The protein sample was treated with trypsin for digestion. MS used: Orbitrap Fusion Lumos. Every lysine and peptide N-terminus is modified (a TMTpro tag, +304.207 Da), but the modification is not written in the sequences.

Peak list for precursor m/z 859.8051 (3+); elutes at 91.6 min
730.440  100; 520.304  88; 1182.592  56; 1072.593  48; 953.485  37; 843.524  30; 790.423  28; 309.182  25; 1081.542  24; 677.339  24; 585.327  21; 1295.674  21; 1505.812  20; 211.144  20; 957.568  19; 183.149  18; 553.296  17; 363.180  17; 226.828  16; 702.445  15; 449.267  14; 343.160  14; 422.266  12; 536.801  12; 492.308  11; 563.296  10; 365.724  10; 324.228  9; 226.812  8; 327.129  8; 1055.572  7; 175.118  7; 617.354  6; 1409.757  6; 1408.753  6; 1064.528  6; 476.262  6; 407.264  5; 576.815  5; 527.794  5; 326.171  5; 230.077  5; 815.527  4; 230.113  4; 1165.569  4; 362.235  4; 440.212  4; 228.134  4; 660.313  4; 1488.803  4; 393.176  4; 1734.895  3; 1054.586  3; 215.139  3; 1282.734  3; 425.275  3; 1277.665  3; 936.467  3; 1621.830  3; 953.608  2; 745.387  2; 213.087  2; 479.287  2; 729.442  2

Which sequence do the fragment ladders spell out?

The precursor ion at m/z 859.8051 carries charge 3+, so its neutral mass is 2576.393 Da.

y series, reading in from the C-terminus, initial value water plus a proton (19.018):
y1 175.118: +156.100 = R
y3 363.180: +188.062 = a gap (could be G + M, or S + T, in either order)
y4 476.262: +113.082 = L/I
y5 563.296: +87.034 = S
y6 677.339: +114.043 = N
y7 790.423: +113.084 = L/I
y8 953.485: +163.062 = Y
y9 1081.542: +128.057 = Q
y10 1182.592: +101.050 = T
y11 1295.674: +113.082 = L/I
y12 1408.753: +113.079 = L/I
y13 1505.812: +97.059 = P
y15 1734.895: +229.083 = a gap (could be D + N, in either order)
Gap from the last y ion to MH+: 842.51 = an unread stretch

b ions, from the N-terminus, starting at a proton (1.007):
b1 362.235: +361.228 = G with the terminal +304.21
b2 449.267: +87.032 = S
b3 520.304: +71.037 = A
b4 617.354: +97.050 = P
b5 730.440: +113.086 = L/I
b6 843.524: +113.084 = L/I
b7 957.568: +114.044 = N
b8 1072.593: +115.025 = D
b10 1282.734: +210.141 = a gap (could be L/I + P, in either order)

The steps fix GSAPLLNDPLLTQYLNSL<gap 188.062>R, where a mass stands for residues that they leave open. I and L are not distinguished.

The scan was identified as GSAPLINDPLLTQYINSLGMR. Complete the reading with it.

The gap of 188.062 is GM, calculated 188.062.
The peptide's calculated mass is 2576.396 Da.

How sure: confident, 99%
Annotation:
175.118: y1
183.149: internal PL-CO
211.144: internal PL
213.087: internal DP
215.139: internal LT
228.134: internal IN
230.077: internal ND
230.113: internal TQ
324.228: internal PLI
326.171: internal DPL
327.129: internal NDP
343.160: internal IND
362.235: b1
363.180: y3
393.176: internal TQY
425.275: internal PLLT
440.212: internal INDP
449.267: b2
476.262: y4
492.308: a3
520.304: b3
553.296: internal PLIND
563.296: y5
617.354: b4
660.313: y6-NH3
677.339: y6
702.445: a5
730.440: b5
790.423: y7
815.527: a6
843.524: b6
936.467: y8-NH3
953.485: y8
957.568: b7
1054.586: b8-H2O
1055.572: b8-NH3
1072.593: b8
1081.542: y9
1165.569: y10-NH3
1182.592: y10
1277.665: y11-H2O
1282.734: b10
1295.674: y11
1408.753: y12
1409.757: y12+i
1505.812: y13
1734.895: y15